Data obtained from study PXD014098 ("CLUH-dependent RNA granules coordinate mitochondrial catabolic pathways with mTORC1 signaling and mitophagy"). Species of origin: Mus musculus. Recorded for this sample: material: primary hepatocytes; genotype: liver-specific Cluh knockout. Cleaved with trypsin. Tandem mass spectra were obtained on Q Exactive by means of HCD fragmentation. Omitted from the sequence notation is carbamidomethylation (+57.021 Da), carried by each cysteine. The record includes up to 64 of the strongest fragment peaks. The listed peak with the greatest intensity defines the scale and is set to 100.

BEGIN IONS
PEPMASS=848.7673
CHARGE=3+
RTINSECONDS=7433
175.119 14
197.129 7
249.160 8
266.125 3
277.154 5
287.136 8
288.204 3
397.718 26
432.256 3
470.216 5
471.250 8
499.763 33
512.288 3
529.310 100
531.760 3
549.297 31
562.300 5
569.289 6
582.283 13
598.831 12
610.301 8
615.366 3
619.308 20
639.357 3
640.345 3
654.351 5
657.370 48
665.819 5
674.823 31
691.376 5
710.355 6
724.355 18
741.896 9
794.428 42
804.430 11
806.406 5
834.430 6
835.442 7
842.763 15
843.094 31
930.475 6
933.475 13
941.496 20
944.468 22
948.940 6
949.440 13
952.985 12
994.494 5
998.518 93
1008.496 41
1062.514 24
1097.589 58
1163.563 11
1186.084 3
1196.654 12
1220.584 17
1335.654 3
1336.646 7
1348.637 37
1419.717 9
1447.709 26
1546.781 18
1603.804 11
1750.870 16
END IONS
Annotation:
  175.119 y1
  249.160 a2
  266.125 internal HQ
  277.154 b2
  287.136 internal TGQ
  288.204 y2
  397.718 y7^2+
  432.256 y4
  470.216 internal GFHQ
  471.250 y8^2+
  499.763 y9^2+
  512.288 y5-NH3
  529.310 y5
  531.760 b8^2+
  549.297 y10^2+
  562.300 b4
  582.283 b9^2+
  598.831 y11^2+
  639.357 y6-H2O
  640.345 y6-NH3
  654.351 y12-NH3^2+
  657.370 y6
  665.819 b11-H2O^2+
  674.823 b11^2+
  691.376 y13^2+
  724.355 b12^2+
  741.896 y14^2+
  794.428 y7
  804.430 b6
  842.763 prec-H2O^3+
  843.094 prec-NH3^3+
  933.475 b7
  941.496 y8
  944.468 b16^2+
  998.518 y9
  1008.496 b17^2+
  1062.514 b8
  1097.589 y10
  1163.563 b9
  1196.654 y11
  1220.584 b10
  1348.637 b11
  1419.717 a12
  1447.709 b12
  1546.781 b13
  1603.804 b14
  1750.870 b15
Possible peptides:
  LYERLEEETGQVVGFHQPGSIR [firm, 99%]
Modifications: none | Monoisotopic mass: 2543.2769 Da | Share of listed intensity explained: 89% | Bond coverage: 17 of 21 | Protein match: Dimethylglycine dehydrogenase, mitochondrial (Dmgdh, Q9DBT9) | Protein positions: 108-129 | Species: Mus musculus | Precursor neutral mass: 2543.280 Da | Residues the ladder does not order: L1-Y2, E3-R4, L5-E6, G19-S20